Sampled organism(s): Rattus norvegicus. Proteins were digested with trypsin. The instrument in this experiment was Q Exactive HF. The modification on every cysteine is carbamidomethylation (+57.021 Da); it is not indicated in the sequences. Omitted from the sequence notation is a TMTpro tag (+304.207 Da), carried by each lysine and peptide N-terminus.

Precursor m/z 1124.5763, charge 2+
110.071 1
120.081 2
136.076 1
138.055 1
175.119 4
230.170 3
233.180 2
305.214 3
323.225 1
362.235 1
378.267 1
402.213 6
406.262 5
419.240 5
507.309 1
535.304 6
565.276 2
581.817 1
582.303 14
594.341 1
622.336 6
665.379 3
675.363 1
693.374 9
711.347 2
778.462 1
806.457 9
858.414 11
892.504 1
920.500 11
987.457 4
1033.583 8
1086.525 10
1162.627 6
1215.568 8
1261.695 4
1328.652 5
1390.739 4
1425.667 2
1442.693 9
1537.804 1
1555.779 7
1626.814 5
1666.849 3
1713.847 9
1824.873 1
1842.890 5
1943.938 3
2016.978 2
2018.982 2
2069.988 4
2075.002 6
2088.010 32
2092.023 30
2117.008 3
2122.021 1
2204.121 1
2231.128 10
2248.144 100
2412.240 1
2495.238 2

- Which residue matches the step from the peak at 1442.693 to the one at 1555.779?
  A difference of 113.086 is observed; it matches leucine or isoleucine (L/I), residue mass 113.084.

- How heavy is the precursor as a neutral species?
  It is 2247.138 Da, since (m/z − 1.00728) × 2 gives that value.

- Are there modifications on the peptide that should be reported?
  No, none to report.

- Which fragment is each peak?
  y(1) +R (175.119), y(3) +PF (419.240), y(4) +Y (582.303), y(5) +E (711.347), y(6) +F (858.414), y(7) +E (987.457), y(8) +V (1086.525), y(9) +E (1215.568), y(10) +I (1328.652), y(11) +N (1442.693), y(12) +L (1555.779), y(13) +A (1626.814), y(14) +S (1713.847), y(15) +E (1842.890), b(1) +T (406.262), b(2) +E (535.304), b(3) +S (622.336), b(4) +A (693.374), b(5) +L (806.457), b(6) +N (920.500), b(7) +I (1033.583), b(8) +E (1162.627), b(9) +V (1261.695), b(10) +E (1390.739), b(11) +F (1537.804), b(12) +E (1666.849), y(3)-NH3 (402.213), y(4)-NH3 (565.276), y(11)-NH3 (1425.667), y(15)-H2O (1824.873), b(4)-H2O (675.363), a(1) (378.267), a(2) (507.309), a(3) (594.341), a(4) (665.379), a(5) (778.462), a(6) (892.504), parent (2248.144), F immonium (120.081), Y immonium (136.076), intact tag (305.214)

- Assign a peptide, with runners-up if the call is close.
  TESALNIEVEFEYPFR, probability 0.99

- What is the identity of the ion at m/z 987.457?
  m/z 987.457 = y(7); the last 7 residues (EFEYPFR), charge 1+.

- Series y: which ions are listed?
  y1, y3, y4, y5, y6, y7, y8, y9, y10, y11, y12, y13, y14 and y15.

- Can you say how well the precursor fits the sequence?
  m/z calculated: 1124.5765. Resulting error: -0.2 ppm.